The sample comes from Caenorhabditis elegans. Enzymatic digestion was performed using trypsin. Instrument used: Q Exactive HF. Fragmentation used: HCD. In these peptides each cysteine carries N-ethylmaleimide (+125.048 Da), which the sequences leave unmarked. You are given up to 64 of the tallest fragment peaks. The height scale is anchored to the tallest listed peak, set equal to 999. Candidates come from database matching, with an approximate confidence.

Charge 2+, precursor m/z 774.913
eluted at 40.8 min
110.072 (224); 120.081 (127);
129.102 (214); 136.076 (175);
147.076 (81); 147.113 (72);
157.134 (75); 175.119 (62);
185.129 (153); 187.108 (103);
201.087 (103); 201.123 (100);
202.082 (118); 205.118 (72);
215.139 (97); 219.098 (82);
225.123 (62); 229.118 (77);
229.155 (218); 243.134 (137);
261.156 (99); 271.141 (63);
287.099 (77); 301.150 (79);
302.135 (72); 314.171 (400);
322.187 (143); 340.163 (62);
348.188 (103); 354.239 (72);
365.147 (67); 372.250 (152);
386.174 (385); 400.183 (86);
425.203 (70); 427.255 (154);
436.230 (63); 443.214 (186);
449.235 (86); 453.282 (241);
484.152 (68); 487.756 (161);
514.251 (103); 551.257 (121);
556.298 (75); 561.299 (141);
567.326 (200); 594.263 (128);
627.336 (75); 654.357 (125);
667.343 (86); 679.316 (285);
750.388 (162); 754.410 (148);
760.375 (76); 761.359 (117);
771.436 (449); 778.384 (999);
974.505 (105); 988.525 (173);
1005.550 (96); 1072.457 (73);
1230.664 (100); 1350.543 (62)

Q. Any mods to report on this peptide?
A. Yes. Reportable: a diglycine remnant of ubiquitin on K10.

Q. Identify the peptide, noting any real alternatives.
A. ALHNDQVPLK(gg)NSV
ID confidence: 99%

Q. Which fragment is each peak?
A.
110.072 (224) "imm(H)"; 120.081 (127) "n/a";
129.102 (214) "n/a"; 136.076 (175) "n/a";
147.076 (81) "n/a"; 147.113 (72) "n/a";
157.134 (75) "a2+"; 175.119 (62) "n/a";
185.129 (153) "b2+"; 187.108 (103) "y2-H2O+";
201.087 (103) "n/a"; 201.123 (100) "n/a";
202.082 (118) "int(NS)"; 205.118 (72) "y2+";
215.139 (97) "n/a"; 219.098 (82) "n/a";
225.123 (62) "n/a"; 229.118 (77) "n/a";
229.155 (218) "n/a"; 243.134 (137) "n/a";
261.156 (99) "n/a"; 271.141 (63) "n/a";
287.099 (77) "n/a"; 301.150 (79) "y3-H2O+";
302.135 (72) "y3-NH3+"; 314.171 (400) "n/a";
322.187 (143) "b3+"; 340.163 (62) "b6++";
348.188 (103) "n/a"; 354.239 (72) "n/a";
365.147 (67) "n/a"; 372.250 (152) "n/a";
386.174 (385) "n/a"; 400.183 (86) "n/a";
425.203 (70) "n/a"; 427.255 (154) "n/a";
436.230 (63) "b4+"; 443.214 (186) "n/a";
449.235 (86) "n/a"; 453.282 (241) "int(PLK(gg))";
484.152 (68) "n/a"; 487.756 (161) "n/a";
514.251 (103) "n/a"; 551.257 (121) "b5+";
556.298 (75) "n/a"; 561.299 (141) "y4+";
567.326 (200) "int(PLK(gg)N)"; 594.263 (128) "n/a";
627.336 (75) "n/a"; 654.357 (125) "int(PLK(gg)NS)";
667.343 (86) "n/a"; 679.316 (285) "b6+";
750.388 (162) "a7+"; 754.410 (148) "y6-NH3+";
760.375 (76) "b7-H2O+"; 761.359 (117) "b7-NH3+";
771.436 (449) "y6+"; 778.384 (999) "b7+";
974.505 (105) "n/a"; 988.525 (173) "b9+";
1005.550 (96) "n/a"; 1072.457 (73) "n/a";
1230.664 (100) "b10+"; 1350.543 (62) "n/a"

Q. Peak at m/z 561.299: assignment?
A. That's y4+ at m/z 561.299, in other words the last 4 residues (KNSV), charge 1+.

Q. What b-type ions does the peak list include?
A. b2, b3, b4, b5, b6, b7, b9 and b10.

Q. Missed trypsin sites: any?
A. None present.

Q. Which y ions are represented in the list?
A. y2, y4 and y6.